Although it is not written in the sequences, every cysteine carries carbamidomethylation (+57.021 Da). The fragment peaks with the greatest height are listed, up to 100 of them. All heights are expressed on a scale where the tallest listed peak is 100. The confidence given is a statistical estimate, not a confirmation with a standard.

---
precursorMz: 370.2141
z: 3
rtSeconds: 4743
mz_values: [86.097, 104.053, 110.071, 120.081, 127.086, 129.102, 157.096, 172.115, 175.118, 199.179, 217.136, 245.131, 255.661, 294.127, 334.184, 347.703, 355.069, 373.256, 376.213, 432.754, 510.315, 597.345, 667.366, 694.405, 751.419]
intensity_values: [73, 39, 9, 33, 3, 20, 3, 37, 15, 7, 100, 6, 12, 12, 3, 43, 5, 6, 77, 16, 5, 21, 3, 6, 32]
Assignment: MIIGPSHVVR
Confidence in the match: 0.99
Not ruled out: none in contention
Modifications: none
Matched intensity: 79%
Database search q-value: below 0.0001
Taxon: Pseudomonas putida
Ions assigned:
- 217.136: a2
- 376.213: y7^2
- 86.097: immonium L/I
- 347.703: y6^2
- 104.053: immonium M
- 751.419: y7
- 597.345: y5
- 432.754: y8^2
- 175.118: y1
- 255.661: y4^2
- 110.071: immonium H
- 373.256: y3
- 245.131: b2
- 694.405: y6
- 510.315: y4

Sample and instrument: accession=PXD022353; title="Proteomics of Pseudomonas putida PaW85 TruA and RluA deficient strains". The sample is from Pseudomonas putida KT2440. Sample details: strain: PaW85 (KT2440 isogenic); material: whole cells; genotype: rluA deletion; medium: M9 glucose + casamino acids; time: mid-log phase. The proteins were cleaved with trypsin. The experiment used LTQ Orbitrap XL as its mass spectrometer.